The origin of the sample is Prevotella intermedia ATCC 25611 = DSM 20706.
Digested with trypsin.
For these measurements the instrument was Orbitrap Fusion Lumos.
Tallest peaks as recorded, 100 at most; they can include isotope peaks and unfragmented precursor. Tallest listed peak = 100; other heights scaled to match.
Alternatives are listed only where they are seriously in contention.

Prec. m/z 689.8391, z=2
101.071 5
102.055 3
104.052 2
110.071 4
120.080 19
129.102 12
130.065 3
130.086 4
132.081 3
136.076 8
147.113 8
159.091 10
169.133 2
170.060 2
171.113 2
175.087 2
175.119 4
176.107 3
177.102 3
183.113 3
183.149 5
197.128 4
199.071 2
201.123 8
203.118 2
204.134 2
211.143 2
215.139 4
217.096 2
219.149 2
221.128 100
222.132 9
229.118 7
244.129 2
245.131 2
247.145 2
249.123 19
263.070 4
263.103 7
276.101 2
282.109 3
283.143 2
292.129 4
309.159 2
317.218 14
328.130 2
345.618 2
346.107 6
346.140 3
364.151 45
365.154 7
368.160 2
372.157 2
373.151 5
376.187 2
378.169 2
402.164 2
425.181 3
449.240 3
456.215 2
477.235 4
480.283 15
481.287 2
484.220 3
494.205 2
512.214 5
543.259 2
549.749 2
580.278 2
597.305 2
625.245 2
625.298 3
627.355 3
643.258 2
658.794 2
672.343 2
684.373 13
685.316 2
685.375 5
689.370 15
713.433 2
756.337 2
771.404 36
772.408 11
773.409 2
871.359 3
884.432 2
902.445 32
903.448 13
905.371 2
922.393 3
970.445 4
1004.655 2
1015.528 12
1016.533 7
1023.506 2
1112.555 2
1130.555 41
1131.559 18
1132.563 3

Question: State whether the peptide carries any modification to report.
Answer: No, none to report.

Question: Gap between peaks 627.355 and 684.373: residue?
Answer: The residue matching the gap of 57.018 is glycine (G), residue mass 57.021.

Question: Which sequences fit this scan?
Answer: TFDLMSGFYGIK
Certainty: 0.99

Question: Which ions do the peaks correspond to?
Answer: 104.052: Imm-M | 120.080: Imm-F | 129.102: y1-H2O | 130.086: y1-NH3 | 136.076: Imm-Y | 147.113: y1 | 171.113: internal-GI | 201.123: internal-DL-CO | 221.128: a2 | 222.132: a2 isotope | 229.118: internal-DL | 245.131: internal-LM | 249.123: b2 | 263.103: internal-FD | 276.101: internal-MSG | 292.129: internal-SGF | 317.218: y3 | 346.140: b3-H2O | 364.151: b3 | 365.154: b3 isotope | 368.160: internal-GFY | 376.187: internal-FDL | 425.181: internal-GFYG | 449.240: a4 | 477.235: b4 | 480.283: y4 | 481.287: y4 isotope | 627.355: y5 | 684.373: y6 | 685.375: y6 isotope | 771.404: y7 | 772.408: y7 isotope | 773.409: y7 2nd isotope | 884.432: y8-H2O | 902.445: y8 | 903.448: y8 isotope | 1015.528: y9 | 1016.533: y9 isotope | 1112.555: y10-H2O | 1130.555: y10 | 1131.559: y10 isotope | 1132.563: y10 2nd isotope